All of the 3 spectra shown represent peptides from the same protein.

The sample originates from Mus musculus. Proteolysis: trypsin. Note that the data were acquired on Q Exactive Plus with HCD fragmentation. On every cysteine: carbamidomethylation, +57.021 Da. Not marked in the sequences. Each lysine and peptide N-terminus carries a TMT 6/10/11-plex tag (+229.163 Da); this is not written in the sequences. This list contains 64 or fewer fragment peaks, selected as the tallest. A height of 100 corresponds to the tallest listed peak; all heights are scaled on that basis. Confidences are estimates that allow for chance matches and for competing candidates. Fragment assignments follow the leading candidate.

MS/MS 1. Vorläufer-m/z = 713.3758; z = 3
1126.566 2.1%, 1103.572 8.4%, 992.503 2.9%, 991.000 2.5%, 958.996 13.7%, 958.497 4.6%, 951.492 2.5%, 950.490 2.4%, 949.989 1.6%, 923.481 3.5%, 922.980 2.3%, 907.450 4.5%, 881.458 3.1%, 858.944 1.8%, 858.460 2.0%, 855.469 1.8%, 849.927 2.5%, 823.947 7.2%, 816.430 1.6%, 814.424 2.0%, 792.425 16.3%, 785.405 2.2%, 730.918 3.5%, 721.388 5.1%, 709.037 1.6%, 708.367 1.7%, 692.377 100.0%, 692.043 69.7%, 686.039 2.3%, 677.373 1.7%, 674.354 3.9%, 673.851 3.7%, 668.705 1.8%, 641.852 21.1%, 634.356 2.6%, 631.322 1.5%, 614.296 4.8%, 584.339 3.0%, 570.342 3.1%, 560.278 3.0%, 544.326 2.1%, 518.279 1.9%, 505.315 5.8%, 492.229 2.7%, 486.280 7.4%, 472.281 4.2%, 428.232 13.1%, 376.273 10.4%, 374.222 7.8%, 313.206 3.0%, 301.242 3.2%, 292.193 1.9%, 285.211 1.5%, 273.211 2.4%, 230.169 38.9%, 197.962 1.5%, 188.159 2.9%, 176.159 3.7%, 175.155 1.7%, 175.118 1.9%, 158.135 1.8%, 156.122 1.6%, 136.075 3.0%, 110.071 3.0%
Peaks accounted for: 230.17 (tag ion), 376.27 (y1), 428.23 (b2-CH4SO), 492.23 (b2), 505.32 (y2), 518.28 (b5++), 614.30 (b4-CH4SO), 634.36 (y3), 673.85 (b8++), 674.35 (b8++ M+1), 692.04 (prec-CH4SO+++), 692.38 (prec-CH4SO+++ M+1), 721.39 (y4), 730.92 (y9++), 792.43 (y5), 823.95 (y11++), 881.46 (y12++), 907.45 (y6), 1103.57 (y8)
First choice: M(ox)DGEKPVDASEEK
P(correct): 99%
Not ruled out: -

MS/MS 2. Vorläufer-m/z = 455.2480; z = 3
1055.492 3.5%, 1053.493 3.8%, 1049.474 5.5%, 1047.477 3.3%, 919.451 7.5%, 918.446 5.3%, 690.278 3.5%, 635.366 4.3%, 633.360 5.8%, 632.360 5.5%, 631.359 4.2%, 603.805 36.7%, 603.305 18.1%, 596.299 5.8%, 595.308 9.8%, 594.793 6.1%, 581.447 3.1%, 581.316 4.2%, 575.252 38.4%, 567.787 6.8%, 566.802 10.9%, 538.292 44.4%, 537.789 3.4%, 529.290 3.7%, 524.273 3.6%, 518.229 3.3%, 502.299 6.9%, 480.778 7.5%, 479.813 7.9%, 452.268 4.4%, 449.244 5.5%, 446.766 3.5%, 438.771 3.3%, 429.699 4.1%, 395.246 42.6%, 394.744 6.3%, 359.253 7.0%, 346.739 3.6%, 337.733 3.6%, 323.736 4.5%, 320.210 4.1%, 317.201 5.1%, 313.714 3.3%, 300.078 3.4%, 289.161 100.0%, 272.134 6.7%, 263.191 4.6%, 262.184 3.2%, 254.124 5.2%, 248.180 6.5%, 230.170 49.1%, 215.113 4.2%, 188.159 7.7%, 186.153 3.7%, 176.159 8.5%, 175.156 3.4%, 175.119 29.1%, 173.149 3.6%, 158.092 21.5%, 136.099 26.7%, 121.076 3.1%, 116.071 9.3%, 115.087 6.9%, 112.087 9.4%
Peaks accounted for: 112.09 (Imm-R-NH3), 158.09 (y1-NH3), 175.12 (y1), 215.11 (y2-NH3), 230.17 (tag ion), 272.13 (y3-NH3), 289.16 (y3), 317.20 (b1), 337.73 (b2++), 395.25 (b3++), 449.24 (prec-H2O+++), 452.27 (b5++), 480.78 (b6++), 518.23 (y6), 524.27 (y9++), 529.29 (b7-H2O++), 538.29 (b7++), 566.80 (b8++), 575.25 (y7), 595.31 (b9++), 690.28 (y8)
First choice: SKDGGGDGGR
P(correct): 99%
Not ruled out: -

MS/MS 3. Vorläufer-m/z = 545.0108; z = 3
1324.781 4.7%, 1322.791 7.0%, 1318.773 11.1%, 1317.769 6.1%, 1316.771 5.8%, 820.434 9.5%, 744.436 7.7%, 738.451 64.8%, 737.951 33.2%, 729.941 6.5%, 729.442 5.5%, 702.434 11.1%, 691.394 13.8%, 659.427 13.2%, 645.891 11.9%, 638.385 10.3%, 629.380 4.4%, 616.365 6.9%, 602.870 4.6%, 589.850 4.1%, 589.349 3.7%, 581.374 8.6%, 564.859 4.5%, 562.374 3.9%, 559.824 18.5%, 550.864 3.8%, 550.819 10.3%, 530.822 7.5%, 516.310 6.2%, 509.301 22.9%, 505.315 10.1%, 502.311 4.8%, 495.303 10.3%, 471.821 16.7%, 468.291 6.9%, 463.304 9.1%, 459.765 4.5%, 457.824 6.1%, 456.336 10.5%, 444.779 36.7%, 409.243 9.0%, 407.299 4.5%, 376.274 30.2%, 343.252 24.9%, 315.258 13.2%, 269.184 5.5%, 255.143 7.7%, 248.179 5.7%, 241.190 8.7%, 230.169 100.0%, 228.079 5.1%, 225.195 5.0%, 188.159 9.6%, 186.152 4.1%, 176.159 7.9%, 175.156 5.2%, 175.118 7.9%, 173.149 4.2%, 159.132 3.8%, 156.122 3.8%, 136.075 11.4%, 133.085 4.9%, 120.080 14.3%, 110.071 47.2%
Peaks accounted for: 230.17 (tag ion), 315.26 (a1), 343.25 (b1), 376.27 (y1), 407.30 (b3++), 456.34 (b2), 463.30 (b4-NH3++), 471.82 (b4++), 505.32 (y2), 564.86 (b5++), 589.35 (y5++), 589.85 (y5++ M+1), 629.38 (b6++), 645.89 (y6++), 691.39 (y3), 820.43 (y4)
First choice: LLKEWEK
P(correct): 99%
Not ruled out: -

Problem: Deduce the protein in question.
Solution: Threonine--tRNA ligase 1, cytoplasmic (Tars1, Q9D0R2).

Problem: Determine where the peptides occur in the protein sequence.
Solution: MDGEKPVDASEEK (13-25), SKDGGGDGGR (34-43), LLKEWEK (306-312).

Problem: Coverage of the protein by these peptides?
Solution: 30 of 722 residues covered (4%).